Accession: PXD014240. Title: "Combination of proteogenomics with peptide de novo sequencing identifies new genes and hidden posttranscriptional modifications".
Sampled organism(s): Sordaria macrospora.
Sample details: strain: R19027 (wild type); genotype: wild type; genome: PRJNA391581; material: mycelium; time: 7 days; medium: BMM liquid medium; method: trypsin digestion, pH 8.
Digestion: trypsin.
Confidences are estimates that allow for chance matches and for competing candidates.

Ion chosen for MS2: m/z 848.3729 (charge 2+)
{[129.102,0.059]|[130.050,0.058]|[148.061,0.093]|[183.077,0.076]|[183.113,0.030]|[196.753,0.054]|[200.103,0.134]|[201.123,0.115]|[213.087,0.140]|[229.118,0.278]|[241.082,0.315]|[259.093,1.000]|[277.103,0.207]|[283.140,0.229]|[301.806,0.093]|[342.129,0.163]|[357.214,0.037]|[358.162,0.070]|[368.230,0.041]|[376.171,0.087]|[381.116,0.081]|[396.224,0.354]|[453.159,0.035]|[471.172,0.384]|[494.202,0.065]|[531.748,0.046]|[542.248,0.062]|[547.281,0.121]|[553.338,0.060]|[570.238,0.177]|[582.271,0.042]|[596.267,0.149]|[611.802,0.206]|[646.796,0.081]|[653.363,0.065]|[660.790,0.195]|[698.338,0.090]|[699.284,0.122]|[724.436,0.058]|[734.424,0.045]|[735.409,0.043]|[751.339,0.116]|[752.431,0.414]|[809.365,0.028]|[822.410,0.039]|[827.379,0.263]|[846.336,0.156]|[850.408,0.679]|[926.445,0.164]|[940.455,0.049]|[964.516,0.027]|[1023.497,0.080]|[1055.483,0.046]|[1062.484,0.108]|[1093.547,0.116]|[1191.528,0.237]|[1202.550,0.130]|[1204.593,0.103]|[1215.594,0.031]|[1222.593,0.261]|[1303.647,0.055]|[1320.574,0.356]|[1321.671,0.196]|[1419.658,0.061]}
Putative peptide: AQT[Phospho]IKEVPDEEVEE (confidence 99%)
Chemical formula: C68H111N16O32P
Precursor mass error: +1.4 ppm
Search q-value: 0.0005
Annotation: 130.050 [y1-H2O], 148.061 [y1], 183.077 [b2-NH3], 200.103 [b2], 201.123 [int(EV-CO)], 213.087 [int(PD)], 229.118 [int(EV)], 259.093 [y2-H2O], 277.103 [y2], 283.140 [b3-H3PO4], 342.129 [int(PDE)], 357.214 [int(KEV)], 358.162 [y3-H2O], 376.171 [y3], 381.116 [b3], 396.224 [b4-H3PO4], 471.172 [int(PDEE)], 494.202 [b4], 531.748 [b9^2], 547.281 [b10-H3PO4^2], 570.238 [int(PDEEV)], 596.267 [b10^2], 611.802 [b11-H3PO4^2], 653.363 [b6-H3PO4], 660.790 [b11^2], 699.284 [int(PDEEVE)], 751.339 [b6], 752.431 [b7-H3PO4], 822.410 [a7], 846.336 [y7], 850.408 [b7], 964.516 [b9-H3PO4], 1062.484 [b9], 1093.547 [b10-H3PO4], 1191.528 [b10], 1202.550 [y10], 1222.593 [b11-H3PO4], 1320.574 [b11], 1321.671 [b12-H3PO4]